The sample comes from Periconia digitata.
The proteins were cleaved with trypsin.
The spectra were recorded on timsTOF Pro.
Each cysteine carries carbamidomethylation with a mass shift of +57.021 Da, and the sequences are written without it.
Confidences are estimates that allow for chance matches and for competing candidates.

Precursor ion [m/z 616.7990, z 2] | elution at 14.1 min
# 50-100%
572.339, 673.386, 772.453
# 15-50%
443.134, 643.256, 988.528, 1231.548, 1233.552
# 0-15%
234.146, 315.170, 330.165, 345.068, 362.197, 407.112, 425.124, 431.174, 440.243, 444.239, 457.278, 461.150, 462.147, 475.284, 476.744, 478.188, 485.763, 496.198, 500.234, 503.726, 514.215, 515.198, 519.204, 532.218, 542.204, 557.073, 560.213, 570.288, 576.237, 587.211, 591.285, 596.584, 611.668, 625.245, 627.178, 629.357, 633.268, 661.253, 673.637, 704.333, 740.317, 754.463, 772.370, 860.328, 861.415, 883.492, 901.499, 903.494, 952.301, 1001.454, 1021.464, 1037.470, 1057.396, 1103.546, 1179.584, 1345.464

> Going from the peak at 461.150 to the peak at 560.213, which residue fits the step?
The two peaks differ by 99.063; this matches valine (V), residue mass 99.068.

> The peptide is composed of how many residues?
11 amino acid residues.

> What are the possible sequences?
EDSEVTPLQSK, almost certain

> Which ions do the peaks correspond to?
| m/z | ion |
|---|---|
| 234.15 | y2 |
| 330.17 | EVT internal |
| 362.20 | y3 |
| 431.17 | DSEV internal |
| 443.13 | b4-H2O |
| 457.28 | y4-H2O |
| 461.15 | b4 |
| 475.28 | y4 |
| 485.76 | y9-H2O++ |
| 542.20 | b5-H2O |
| 560.21 | b5 |
| 572.34 | y5 |
| 643.26 | b6-H2O |
| 673.39 | y6 |
| 740.32 | b7-H2O |
| 772.45 | y7 |
| 883.49 | y8-H2O |
| 901.50 | y8 |
| 988.53 | y9 |
| 1103.55 | y10 |

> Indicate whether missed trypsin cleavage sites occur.
There are none.

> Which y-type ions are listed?
y2, y3, y4, y5, y6, y7, y8, y9 and y10.

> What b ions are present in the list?
b4 and b5.